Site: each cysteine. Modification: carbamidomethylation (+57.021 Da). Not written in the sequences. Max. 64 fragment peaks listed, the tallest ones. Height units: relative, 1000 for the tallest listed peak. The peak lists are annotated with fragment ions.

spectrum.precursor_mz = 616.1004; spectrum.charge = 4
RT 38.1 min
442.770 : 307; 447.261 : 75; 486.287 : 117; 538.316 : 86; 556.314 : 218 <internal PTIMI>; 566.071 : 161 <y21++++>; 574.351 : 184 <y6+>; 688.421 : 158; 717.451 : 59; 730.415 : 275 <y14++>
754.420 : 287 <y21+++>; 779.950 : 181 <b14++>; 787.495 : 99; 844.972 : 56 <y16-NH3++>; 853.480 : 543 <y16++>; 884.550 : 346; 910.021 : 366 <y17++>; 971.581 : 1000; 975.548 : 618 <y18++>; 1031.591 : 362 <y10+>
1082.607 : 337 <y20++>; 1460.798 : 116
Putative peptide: SIPTIMIFVNGEKKDTIIGAVSK
Probability: 90%
Modified residues: none; Molecular formula: C111H189N27O33S; Bond coverage: 9 of 22; Observed mass: 2460.372 Da

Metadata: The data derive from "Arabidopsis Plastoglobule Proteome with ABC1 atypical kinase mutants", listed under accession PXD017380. The sample was taken from Arabidopsis thaliana. Peptides were generated by digestion with trypsin. These spectra were measured on Q Exactive.